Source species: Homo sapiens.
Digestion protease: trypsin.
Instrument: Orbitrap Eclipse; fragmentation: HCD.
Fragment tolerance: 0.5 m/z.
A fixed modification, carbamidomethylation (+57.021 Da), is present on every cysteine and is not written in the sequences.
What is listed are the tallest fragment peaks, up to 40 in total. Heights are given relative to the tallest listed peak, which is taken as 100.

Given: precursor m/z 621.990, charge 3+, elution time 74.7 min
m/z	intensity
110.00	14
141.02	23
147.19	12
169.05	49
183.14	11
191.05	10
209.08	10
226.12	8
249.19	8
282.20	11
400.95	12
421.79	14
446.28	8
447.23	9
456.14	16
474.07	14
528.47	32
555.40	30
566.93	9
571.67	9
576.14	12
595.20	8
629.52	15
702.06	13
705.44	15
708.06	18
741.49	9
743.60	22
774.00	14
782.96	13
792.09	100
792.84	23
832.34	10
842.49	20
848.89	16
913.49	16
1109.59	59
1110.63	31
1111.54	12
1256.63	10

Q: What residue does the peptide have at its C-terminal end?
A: R = arginine.

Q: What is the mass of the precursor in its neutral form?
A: With 1.00728 as the proton mass, (m/z − 1.00728) × 3 = 1862.948 Da.

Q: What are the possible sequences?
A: APLPAGTFPVAHEAVACR (0.99)

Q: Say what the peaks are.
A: 110.00: imm H, 141.02: a(2), 169.05: b(2), 282.20: b(3), 421.79: y(7)^2, 528.47: y(15)^3, 555.40: y(10)^2, 576.14: y(5), 705.44: y(6), 708.06: y(13)^2, 743.60: y(14)^2, 782.96: y(15)-18^2, 792.09: y(15)^2, 842.49: y(7), 848.89: y(16)^2, 913.49: y(8), 1109.59: y(10), 1110.63: y(10) isotope, 1256.63: y(11)

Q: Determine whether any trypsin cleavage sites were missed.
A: No, none.

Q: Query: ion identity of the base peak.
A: Ion y(15)^2 is the peak at m/z 792.09: the last 15 residues (PAGTFPVAHEAVACR), charge 2+.

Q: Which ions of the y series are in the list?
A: y5, y6, y7, y8, y10, y11, y13, y14, y15 and y16.